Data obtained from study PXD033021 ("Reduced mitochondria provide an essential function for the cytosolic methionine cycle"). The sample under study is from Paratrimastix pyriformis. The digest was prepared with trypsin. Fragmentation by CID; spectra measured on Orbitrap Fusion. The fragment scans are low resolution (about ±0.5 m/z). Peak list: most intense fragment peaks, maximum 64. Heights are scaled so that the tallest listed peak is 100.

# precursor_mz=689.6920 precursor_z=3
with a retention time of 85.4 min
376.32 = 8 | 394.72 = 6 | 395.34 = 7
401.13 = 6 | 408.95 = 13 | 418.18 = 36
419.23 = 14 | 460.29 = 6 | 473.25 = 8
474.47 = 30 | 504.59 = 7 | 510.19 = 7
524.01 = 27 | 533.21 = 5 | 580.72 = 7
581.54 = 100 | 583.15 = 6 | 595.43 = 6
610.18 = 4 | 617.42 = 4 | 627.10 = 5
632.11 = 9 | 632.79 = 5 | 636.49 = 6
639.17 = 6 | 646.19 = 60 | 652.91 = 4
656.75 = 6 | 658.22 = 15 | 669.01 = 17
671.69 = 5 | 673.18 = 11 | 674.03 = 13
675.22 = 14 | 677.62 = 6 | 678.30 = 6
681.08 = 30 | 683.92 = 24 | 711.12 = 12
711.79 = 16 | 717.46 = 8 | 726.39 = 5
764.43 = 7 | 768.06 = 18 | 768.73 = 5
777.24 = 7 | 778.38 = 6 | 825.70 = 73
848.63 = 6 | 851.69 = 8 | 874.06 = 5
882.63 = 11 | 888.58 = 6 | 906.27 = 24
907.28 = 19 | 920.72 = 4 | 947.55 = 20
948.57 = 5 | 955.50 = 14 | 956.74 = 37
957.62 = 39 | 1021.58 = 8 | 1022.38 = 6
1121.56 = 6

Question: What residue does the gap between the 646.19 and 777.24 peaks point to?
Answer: Taking the difference yields 131.05, in agreement with methionine (M), residue mass 131.04.

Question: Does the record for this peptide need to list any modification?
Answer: Yes, it is modified: a TMT 6/10/11-plex tag on the N-terminus and a TMT 6/10/11-plex tag on K1.

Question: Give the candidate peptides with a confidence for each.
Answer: (+229.16)-K(+229.16)QTMVDEMIDNER
Chance of being right: 99%
Lower-ranked matches: none

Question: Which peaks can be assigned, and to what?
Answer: b6^2 (581.54) | b10^2 (825.70) | y5 (646.19) | y3 (418.18) | b4^2 (474.47) | b5^2 (524.01) | y7 (906.27) | precursor-H2O^3 (683.92) | b4 (947.55) | b9^2 (768.06) | b8^2 (711.79) | y3 iso1 (419.23) | b3^2 (408.95) | b11^2 (882.63) | y6 (777.24) | y3-NH3 (401.13) | y4 (533.21) | b4 iso1 (948.57)

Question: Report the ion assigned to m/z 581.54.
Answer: m/z 581.54 is assigned as b6^2, that is, the first 6 residues (KQTMVD), charge 2+.

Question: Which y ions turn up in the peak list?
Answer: y3, y4, y5, y6 and y7.